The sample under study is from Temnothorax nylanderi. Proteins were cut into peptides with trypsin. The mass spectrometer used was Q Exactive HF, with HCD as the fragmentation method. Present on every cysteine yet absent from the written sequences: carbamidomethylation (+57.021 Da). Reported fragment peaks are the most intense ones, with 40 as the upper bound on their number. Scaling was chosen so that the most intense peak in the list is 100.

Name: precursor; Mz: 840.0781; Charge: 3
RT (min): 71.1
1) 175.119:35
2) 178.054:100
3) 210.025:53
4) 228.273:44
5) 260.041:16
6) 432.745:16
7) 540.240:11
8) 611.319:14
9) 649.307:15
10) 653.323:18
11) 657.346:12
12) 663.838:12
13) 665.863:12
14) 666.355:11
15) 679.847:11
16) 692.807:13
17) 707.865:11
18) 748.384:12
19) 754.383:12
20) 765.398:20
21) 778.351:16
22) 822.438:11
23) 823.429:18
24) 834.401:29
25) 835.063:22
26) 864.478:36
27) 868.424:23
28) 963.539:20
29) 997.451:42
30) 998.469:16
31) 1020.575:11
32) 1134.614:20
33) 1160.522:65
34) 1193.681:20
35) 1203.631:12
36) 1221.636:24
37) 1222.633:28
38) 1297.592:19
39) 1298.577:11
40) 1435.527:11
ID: RYFQGLVVGNSHYENTLSYDR
Estimated probability: 99%
Other contenders: n/a
PTMs: none
Share of listed intensity explained: 58%
Bond coverage: 13 of 20
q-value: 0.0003
Observed mass: 2517.212 Da
Order not shown by the fragments: R1-L6, S18-D20
Annotation: 175.119: y1, 432.745: b7 2+, 540.240: y4, 611.319: b11 2+, 649.307: y10 2+, 653.323: y5, 679.847: b12 2+, 692.807: y11 2+, 748.384: b6-NH3, 754.383: y6, 765.398: b6, 778.351: y13 2+, 834.401: precursor-NH3 3+, 864.478: b7, 868.424: y7, 963.539: b8, 997.451: y8, 1020.575: b9, 1134.614: b10, 1160.522: y9, 1203.631: b11-H2O, 1221.636: b11, 1222.633: b11 isotope, 1297.592: y10